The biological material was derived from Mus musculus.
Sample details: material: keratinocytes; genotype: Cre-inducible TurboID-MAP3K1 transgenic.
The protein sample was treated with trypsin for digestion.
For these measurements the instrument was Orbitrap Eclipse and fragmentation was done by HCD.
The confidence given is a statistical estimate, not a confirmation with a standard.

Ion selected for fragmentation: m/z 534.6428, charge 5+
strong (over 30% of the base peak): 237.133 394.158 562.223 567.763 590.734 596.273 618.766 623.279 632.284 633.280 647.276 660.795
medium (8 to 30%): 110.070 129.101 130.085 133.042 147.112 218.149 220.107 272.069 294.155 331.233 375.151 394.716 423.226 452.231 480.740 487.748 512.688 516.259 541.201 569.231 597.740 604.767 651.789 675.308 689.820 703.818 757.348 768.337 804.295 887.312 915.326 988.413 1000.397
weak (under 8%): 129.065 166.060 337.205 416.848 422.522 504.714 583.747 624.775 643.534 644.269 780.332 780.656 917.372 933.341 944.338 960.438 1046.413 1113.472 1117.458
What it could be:
* VHKEC[Carbamidomethyl]C[Carbamidomethyl]H[Carbamidomethyl]GDLLEC[Carbamidomethyl]ADDRADLAK, 20%
* VHKEC[Carbamidomethyl]C[Carbamidomethyl]HGD[Carbamidomethyl]LLEC[Carbamidomethyl]ADDRADLAK, 15%
* VHKE[Carbamidomethyl]C[Carbamidomethyl]C[Carbamidomethyl]HGDLLEC[Carbamidomethyl]ADDRADLAK, 10%
* VHKEC[Carbamidomethyl]C[Carbamidomethyl]HGDLLE[Carbamidomethyl]C[Carbamidomethyl]ADDRADLAK, 10%
Annotation for the leading candidate: 147.112 y1+; 218.149 y2+; 331.233 y3+; 337.205 y6++; 394.716 y7++; 452.231 y8++; 487.748 y9++; 567.763 y10++; 632.284 y11++; 237.133 b2+; 504.714 b7++; 590.734 b9++; 394.158 b9+++; 647.276 b10++; 703.818 b11++; 768.337 b12++; 129.101 y1-H2O+; 130.085 y1-NH3+; 623.279 y11-H2O++; 110.070 imm. H; 133.042 imm. C(cam)